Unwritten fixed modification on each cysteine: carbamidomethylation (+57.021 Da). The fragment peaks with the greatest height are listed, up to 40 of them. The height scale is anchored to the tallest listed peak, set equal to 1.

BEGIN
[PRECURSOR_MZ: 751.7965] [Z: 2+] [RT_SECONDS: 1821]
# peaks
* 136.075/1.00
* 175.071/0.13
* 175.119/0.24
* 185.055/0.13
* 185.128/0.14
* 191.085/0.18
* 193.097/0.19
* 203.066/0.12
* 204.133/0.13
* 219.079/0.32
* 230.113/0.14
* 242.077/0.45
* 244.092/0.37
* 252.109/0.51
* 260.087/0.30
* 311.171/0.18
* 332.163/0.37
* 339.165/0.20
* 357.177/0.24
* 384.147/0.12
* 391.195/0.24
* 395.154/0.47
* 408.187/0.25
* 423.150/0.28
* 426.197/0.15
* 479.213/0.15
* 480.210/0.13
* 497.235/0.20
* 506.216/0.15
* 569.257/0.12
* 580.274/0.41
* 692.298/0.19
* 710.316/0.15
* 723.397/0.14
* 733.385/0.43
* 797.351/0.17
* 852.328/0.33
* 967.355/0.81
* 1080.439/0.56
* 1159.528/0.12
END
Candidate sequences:
#1 DSGYIDCWDSER: 0.99
Mods: only the fixed ones
Precursor error: +0.3 ppm
Explained intensity: 50%
Bonds covered: 9 of 11
Source protein: LIM and calponin homology domains-containing protein 1 (LIMCH1, Q9UPQ0)
Protein positions: 176-187
Taxon: Homo sapiens
Residues the ladder does not order: D1-S2, S10-E11
Peak identities: 175.119 y1; 391.195 y3; 506.216 y4; 692.298 y5; 852.328 y6; 967.355 y7; 1080.439 y8; 203.066 b2; 260.087 b3; 423.150 b4; 185.055 b2-H2O; 242.077 b3-H2O; 175.071 a2; 395.154 a4; 136.075 Y immonium

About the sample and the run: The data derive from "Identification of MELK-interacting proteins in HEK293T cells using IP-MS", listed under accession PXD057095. Material from Homo sapiens was analysed. Protein digestion was performed with trypsin. Instrument: Q Exactive HF; fragmentation: HCD.